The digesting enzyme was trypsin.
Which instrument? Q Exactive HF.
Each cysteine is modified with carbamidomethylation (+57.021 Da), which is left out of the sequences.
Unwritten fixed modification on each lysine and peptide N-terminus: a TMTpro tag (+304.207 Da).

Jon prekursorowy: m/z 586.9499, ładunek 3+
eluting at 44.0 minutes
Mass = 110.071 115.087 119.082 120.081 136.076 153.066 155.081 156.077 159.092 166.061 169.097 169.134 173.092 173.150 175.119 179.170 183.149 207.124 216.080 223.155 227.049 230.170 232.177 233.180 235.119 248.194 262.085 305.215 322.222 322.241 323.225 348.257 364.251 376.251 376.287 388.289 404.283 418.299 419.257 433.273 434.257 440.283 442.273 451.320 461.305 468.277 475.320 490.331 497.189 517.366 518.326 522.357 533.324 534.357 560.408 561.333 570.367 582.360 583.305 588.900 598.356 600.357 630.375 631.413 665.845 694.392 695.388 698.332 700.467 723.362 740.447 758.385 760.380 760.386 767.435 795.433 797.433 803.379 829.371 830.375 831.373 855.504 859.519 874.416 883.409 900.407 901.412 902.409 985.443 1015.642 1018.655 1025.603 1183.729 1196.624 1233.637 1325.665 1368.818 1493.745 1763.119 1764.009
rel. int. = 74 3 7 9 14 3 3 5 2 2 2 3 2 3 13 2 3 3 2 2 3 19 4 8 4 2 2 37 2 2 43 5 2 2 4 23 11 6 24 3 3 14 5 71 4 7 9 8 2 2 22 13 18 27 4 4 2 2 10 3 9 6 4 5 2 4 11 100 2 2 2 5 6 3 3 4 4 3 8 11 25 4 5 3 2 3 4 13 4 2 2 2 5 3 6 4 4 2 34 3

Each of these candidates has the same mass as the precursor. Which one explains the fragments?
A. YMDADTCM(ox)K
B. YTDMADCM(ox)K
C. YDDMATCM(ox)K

Choice C (YDDMATCM(ox)K). Matched b and y ions stand at 5 for A, 4 for B and 8 for C.

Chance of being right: 99%
Assigned peaks: 136.08: Y immonium, 305.22: tag ion, 440.28: a1, 451.32: y1, 468.28: b1, 534.36: y2-CH4SO, 583.31: b2, 598.36: y2, 694.39: y3-CH4SO, 698.33: b3, 758.39: y3, 795.43: y4-CH4SO, 829.37: b4, 900.41: b5